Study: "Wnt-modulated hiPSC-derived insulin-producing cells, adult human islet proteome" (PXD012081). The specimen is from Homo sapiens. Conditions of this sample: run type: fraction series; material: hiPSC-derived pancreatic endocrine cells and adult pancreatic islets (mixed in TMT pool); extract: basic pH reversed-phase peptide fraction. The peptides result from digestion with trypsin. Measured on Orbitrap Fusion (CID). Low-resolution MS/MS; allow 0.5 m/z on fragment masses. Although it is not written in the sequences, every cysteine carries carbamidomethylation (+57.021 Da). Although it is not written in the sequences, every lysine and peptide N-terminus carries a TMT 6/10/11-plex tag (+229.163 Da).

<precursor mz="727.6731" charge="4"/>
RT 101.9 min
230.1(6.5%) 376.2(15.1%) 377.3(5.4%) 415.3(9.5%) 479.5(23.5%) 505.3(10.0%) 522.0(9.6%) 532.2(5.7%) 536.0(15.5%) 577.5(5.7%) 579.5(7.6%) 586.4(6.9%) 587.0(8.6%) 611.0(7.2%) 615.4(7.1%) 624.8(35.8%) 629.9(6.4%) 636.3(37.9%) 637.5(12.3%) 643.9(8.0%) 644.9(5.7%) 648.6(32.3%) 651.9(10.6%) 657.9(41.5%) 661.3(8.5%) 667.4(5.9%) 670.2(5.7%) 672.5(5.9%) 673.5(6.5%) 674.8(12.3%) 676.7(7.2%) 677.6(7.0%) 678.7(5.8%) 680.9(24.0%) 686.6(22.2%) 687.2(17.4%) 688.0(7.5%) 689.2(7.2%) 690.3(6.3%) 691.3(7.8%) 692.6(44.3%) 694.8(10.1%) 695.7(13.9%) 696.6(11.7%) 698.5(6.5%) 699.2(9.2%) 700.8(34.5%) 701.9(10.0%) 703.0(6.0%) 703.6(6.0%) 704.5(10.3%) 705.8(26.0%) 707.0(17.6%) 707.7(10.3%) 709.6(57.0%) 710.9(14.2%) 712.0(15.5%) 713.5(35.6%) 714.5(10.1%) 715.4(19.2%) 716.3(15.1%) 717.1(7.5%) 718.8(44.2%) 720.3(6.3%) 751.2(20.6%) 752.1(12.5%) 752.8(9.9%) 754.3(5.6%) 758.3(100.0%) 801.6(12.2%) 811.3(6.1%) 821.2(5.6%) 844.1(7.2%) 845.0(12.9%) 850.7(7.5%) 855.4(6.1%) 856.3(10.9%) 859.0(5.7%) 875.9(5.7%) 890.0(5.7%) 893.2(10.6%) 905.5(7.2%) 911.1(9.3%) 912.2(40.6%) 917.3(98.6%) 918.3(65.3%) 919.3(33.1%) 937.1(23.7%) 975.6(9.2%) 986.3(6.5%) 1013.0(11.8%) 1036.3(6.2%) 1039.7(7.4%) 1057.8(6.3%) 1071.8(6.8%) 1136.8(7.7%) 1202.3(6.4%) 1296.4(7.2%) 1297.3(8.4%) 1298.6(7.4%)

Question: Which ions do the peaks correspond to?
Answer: y(1) +K at 376.2; y(2) +E at 505.3; y(3) +M at 636.3; y(4) +D at 751.2; y(9)++ at 754.3; y(11)++ +EN at 875.9; b(3)++ +IKE at 415.3; b(4)++ +Q at 479.5; b(5)++ +I at 536.0; b(6)++ +S at 579.5; b(7)++ +E at 643.9; b(8)++ +N at 700.8; b(9)+++ +K at 587.0; b(10)+++ +N at 624.8; b(11)+++ +V at 657.9; b(14)++ +SVD at 1136.8; b(14)+++ at 758.3; b(15)++ +M at 1202.3; b(16)+++ +E at 845.0; a(2) at 672.5; y(1) 13C at 377.3; y(3) 13C at 637.5; y(4) 13C at 752.1

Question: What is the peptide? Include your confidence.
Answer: IKEQISENKNVSVDMEK (99%)

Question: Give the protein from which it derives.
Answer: Dystonin (DST, Q03001), residues 6081 to 6097.

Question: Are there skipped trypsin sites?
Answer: n = 2; after K2 and K9.

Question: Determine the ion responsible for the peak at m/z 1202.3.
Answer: What appears at m/z 1202.3 is b(15)++, namely the first 15 residues (IKEQISENKNVSVDM), charge 2+.